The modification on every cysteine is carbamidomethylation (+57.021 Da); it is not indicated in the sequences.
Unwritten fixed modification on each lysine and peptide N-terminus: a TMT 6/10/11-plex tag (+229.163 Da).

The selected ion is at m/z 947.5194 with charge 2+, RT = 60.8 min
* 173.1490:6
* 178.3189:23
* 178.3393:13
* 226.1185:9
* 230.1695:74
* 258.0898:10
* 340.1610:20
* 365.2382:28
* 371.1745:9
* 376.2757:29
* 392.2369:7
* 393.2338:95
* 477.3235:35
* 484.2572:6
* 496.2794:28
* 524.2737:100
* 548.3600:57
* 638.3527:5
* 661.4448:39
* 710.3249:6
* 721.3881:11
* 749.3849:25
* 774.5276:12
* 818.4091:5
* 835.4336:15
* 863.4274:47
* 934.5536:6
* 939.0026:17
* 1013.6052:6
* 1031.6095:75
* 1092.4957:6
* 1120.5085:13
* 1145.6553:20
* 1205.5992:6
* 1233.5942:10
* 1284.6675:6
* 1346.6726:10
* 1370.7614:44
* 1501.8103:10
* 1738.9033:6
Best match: YMPQNPCIIATK (0.99)
PTMs: only the fixed ones | Chemical formula: C79[13C]8H142N18[15N]2O22S2 | Theoretical neutral mass: 1893.0258 Da | Backbone bonds with an ion: 10 of 11 | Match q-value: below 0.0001
Assigned peaks:
376.2757,y1
477.3235,y2
548.3600,y3
661.4448,y4
774.5276,y5
934.5536,y6
1031.6095,y7
1145.6553,y8
1370.7614,y10
1501.8103,y11
393.2338,b1
524.2737,b2
749.3849,b4
863.4274,b5
1120.5085,b7
1233.5942,b8
1346.6726,b9
1013.6052,y7-H2O
365.2382,a1
496.2794,a2
721.3881,a4
835.4336,a5
1205.5992,a8
939.0026,prec-NH3²⁺
226.1185,internal-PQ
258.0898,internal-PC
340.1610,internal-PQN
371.1745,internal-PCI
484.2572,internal-PCII
710.3249,internal-PQNPCI
230.1695,tag ion

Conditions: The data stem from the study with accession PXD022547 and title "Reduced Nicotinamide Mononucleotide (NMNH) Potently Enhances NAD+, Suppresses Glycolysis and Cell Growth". The sample was prepared from Homo sapiens. Conditions of this sample: material: cultured cells. The proteins underwent trypsin digestion. The peptide ions were fragmented by HCD; the mass spectrometer was Orbitrap Fusion Lumos.